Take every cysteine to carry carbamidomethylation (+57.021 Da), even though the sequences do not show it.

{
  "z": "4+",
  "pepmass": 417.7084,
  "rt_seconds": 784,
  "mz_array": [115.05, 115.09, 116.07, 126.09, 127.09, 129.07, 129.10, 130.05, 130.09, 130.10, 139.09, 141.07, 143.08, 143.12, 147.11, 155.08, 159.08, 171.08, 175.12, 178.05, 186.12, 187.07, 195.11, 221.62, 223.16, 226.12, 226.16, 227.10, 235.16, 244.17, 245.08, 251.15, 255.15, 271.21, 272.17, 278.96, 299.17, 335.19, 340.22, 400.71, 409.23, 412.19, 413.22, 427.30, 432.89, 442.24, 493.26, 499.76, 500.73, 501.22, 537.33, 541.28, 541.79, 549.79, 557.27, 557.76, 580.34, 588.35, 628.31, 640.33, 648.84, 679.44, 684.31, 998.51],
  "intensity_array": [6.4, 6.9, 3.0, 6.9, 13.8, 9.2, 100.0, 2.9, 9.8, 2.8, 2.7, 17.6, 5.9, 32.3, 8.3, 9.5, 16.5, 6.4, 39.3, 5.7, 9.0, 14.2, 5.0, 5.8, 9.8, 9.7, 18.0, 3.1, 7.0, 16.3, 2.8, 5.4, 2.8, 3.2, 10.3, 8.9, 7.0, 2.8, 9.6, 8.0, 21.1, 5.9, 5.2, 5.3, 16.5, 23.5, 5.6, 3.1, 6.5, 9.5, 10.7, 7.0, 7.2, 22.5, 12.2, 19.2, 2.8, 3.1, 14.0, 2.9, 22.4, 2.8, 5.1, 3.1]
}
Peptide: GGAGEP(+15.99)GKNGAKGEP(+15.99)GPR
Est. probability: 0.40
Annotated peaks: b(2) at 115.05 | y(1) at 175.12 | y(4)^2 at 221.62 | y(2)-NH3 at 255.15 | y(2) at 272.17 | int P(+15.99)GK at 299.17 | b(10)-H2O^2 at 412.19 | int P(+15.99)GKN at 413.22 | y(13)^3 at 432.89 | y(4) at 442.24 | y(10)^2 at 499.76 | int P(+15.99)GKNGA at 541.28 | y(6) at 628.31 | y(13)-NH3^2 at 640.33 | y(13)^2 at 648.84 | y(10) at 998.51

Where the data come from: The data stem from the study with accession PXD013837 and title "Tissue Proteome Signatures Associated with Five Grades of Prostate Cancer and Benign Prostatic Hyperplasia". Sample source (organism): Homo sapiens. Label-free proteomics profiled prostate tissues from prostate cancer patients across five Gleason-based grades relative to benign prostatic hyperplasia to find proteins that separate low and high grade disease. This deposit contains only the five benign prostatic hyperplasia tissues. Sample details: material: prostate tissue; clinical group: benign prostatic hyperplasia. Protease for the digest: trypsin. Fragmentation: HCD; instrument: Q Exactive.